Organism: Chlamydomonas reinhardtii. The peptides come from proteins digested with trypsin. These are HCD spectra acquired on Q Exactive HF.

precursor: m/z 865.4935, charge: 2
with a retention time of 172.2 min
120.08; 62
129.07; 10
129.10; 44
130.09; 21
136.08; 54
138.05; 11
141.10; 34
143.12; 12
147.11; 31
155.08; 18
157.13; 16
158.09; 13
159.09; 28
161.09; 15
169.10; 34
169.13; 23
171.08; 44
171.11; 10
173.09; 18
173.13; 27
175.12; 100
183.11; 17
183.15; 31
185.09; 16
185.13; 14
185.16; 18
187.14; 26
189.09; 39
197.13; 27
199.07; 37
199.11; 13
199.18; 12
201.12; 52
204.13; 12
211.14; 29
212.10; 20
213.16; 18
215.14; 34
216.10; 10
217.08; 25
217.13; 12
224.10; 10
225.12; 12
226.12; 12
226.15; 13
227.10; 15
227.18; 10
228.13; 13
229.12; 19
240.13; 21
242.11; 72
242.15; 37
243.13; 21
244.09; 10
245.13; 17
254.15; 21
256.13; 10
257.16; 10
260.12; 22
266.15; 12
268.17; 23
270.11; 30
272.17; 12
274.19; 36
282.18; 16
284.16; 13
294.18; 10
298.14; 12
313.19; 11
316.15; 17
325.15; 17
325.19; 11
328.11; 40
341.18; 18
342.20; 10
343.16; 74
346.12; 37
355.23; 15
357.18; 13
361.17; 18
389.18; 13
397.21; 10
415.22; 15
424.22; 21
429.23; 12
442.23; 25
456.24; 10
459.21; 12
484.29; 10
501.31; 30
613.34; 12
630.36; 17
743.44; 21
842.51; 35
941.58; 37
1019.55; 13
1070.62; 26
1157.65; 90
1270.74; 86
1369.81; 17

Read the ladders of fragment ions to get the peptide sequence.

The 2+ precursor at m/z 865.4935 corresponds to a neutral mass of 1728.972 Da.

y series | from C-terminus | start H2O + H+ (19.018):
y1 175.12: +156.10 = R
y2 274.19: +99.07 = V
y4 501.31: +227.12 = a gap that fits A + R, or L/I + N, or Q + V (order open)
y5 630.36: +129.05 = E
y6 743.44: +113.08 = L/I
y7 842.51: +99.07 = V
y8 941.58: +99.07 = V
y9 1070.62: +129.04 = E
y10 1157.65: +87.03 = S
y11 1270.74: +113.09 = L/I
y12 1369.81: +99.07 = V
Spacing between the final y ion and MH+: 360.17 = an unresolved gap

b series read N-terminus first; origin at a proton (1.007):
b2 189.09: +188.08 = a gap that fits S + T (order open)
b3 260.12: +71.03 = A
b4 361.17: +101.05 = T

What the steps support is {188.08}ATVLSEVVLE{227.12}VR; they leave the rest open. Any L could be I.

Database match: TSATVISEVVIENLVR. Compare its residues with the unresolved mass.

The gap of 188.08 is TS, calculated 188.080.
The gap of 227.12 is NL, calculated 227.127.
Calculated mass 1728.962 Da; observed 1728.972 Da.

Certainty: 0.99
Matched peaks: 158.09 (y1-NH3); 161.09 (a2); 171.08 (b2-H2O); 175.12 (y1); 189.09 (b2); 242.11 (b3-H2O); 257.16 (y2-NH3); 260.12 (b3); 274.19 (y2); 298.14 (internal SEV-H2O); 316.15 (internal SEV); 342.20 (internal VIE); 343.16 (b4-H2O); 357.18 (internal IEN); 361.17 (b4); 415.22 (internal SEVV); 442.23 (b5-H2O); 456.24 (internal VIEN); 484.29 (y4-NH3); 501.31 (y4); 613.34 (y5-NH3); 630.36 (y5); 743.44 (y6); 842.51 (y7); 941.58 (y8); 1070.62 (y9); 1157.65 (y10); 1270.74 (y11); 1369.81 (y12)